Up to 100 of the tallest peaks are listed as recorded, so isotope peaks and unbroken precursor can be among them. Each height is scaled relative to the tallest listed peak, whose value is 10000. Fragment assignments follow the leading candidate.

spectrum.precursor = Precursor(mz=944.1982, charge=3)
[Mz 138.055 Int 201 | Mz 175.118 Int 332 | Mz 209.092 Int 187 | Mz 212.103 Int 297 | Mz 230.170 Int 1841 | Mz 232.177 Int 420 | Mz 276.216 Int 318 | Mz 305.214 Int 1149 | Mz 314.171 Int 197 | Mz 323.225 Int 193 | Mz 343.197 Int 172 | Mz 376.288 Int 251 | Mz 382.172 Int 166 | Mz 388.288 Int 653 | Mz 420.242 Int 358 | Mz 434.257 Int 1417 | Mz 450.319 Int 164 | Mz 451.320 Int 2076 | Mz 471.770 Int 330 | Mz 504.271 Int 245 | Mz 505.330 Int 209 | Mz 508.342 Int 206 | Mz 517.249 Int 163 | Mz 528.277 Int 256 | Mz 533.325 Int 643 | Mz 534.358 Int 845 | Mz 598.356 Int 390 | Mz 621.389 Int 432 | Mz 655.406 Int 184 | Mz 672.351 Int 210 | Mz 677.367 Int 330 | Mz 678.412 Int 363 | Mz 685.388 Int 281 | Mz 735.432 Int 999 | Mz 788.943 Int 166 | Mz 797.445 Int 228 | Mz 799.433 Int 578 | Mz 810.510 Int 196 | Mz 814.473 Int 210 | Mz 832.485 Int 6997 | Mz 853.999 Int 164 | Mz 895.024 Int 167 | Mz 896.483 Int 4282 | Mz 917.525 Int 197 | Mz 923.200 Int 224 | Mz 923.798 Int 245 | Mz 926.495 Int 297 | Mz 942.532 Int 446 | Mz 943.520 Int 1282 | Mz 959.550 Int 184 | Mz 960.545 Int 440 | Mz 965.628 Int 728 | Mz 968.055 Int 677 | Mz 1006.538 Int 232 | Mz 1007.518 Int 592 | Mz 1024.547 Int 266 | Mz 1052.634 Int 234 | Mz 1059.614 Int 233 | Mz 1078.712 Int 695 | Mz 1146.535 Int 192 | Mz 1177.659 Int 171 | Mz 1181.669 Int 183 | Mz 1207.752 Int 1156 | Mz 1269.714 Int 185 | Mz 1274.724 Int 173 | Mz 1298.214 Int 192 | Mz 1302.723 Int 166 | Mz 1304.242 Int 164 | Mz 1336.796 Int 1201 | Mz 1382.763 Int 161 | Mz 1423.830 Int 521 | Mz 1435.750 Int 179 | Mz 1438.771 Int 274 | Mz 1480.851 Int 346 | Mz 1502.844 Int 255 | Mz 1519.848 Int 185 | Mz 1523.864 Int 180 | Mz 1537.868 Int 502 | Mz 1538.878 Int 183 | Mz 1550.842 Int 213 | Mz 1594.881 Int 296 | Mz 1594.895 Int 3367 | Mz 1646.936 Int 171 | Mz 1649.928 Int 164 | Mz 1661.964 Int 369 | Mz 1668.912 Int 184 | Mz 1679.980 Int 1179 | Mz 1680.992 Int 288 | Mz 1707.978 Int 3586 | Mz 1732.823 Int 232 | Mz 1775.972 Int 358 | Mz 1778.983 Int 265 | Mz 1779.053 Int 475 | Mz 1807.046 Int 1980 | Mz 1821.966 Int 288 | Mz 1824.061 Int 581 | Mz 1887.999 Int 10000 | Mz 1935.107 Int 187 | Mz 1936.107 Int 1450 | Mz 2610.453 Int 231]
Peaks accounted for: y1+ at 451.320; y2+ at 598.356; y3+ at 685.388; y3++ at 343.197; y5+ at 799.433; y6+ at 896.483; y7+ at 1024.547; b1+ at 434.257; b2+ at 533.325; b3+ at 965.628; b4+ at 1078.712; b5+ at 1207.752; b6+ at 1336.796; b7+ at 1423.830; b8+ at 1480.851; b9+ at 1537.868; b10+ at 1594.895; b11+ at 1707.978; b12+ at 1807.046; b13+ at 1935.107; b13++ at 968.055; y2-CH4SO+ at 534.358; y3-CH4SO+ at 621.389; y4-CH4SO+ at 678.412; y5-CH4SO+ at 735.432; y6-CH4SO+ at 832.485; y7-CH4SO+ at 960.545; y7-H2O+ at 1006.538; y7-NH3+ at 1007.518; y8-CH4SO+ at 1059.614; b9-H2O+ at 1519.848; b10-H2O++ at 788.943; b12-H2O++ at 895.024; b13-NH3++ at 959.550; a2+ at 505.330; a11+ at 1679.980; a12+ at 1779.053; internal-PGG at 212.103; whole tag at 305.214; b9+ isotope at 1538.878; a11+ isotope at 1680.992
Sequence: [TMTpro]-EVK[TMTpro]LEESGGGLVQPGGSM[Oxidation]K[TMTpro]
Assignment confidence: medium, 65%
Other contenders: [TMTpro]-EVK[TMTpro]IEESGGGLVQPGGSM[Oxidation]K[TMTpro] (very low, 30%)
Mass alone cannot separate the I and L versions.

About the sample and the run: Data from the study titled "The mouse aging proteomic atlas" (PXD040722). Species sampled: Mus musculus. Sample conditions: strain: C57BL/6J; genotype: wild type; mixed in run: ages 6, 15, 24 and 30 months. Enzyme used for proteolysis: trypsin. Instrument | Orbitrap Fusion Lumos.